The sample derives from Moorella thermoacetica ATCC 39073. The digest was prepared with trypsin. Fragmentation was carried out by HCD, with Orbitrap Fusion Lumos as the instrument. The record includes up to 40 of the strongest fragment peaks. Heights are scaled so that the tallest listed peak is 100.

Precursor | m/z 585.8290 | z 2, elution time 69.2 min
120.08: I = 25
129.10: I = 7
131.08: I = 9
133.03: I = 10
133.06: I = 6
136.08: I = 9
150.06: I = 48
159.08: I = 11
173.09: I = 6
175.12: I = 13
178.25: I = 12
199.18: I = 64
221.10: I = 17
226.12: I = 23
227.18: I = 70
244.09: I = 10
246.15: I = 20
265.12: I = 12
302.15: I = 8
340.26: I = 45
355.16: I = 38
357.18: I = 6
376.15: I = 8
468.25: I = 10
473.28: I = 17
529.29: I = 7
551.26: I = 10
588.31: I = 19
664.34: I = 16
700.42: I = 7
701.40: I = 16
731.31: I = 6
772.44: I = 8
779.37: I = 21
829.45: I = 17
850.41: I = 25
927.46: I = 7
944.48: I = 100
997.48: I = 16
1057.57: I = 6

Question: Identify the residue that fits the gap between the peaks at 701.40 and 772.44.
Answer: The gap comes to 71.04. The residue that fits is alanine (A), residue mass 71.04.

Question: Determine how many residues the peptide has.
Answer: 11 residues.

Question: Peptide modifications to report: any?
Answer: Modifications to report: none.

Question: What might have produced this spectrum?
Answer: LLDGALDALNR, 0.99

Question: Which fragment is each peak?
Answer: 944.48 -> y9, 227.18 -> b2, 199.18 -> a2, 588.31 -> y5, 473.28 -> y4, 829.45 -> y8, 701.40 -> y6, 175.12 -> y1, 244.09 -> internal DGA, 772.44 -> y7, 927.46 -> y9-17, 357.18 -> internal LDGA, 1057.57 -> y10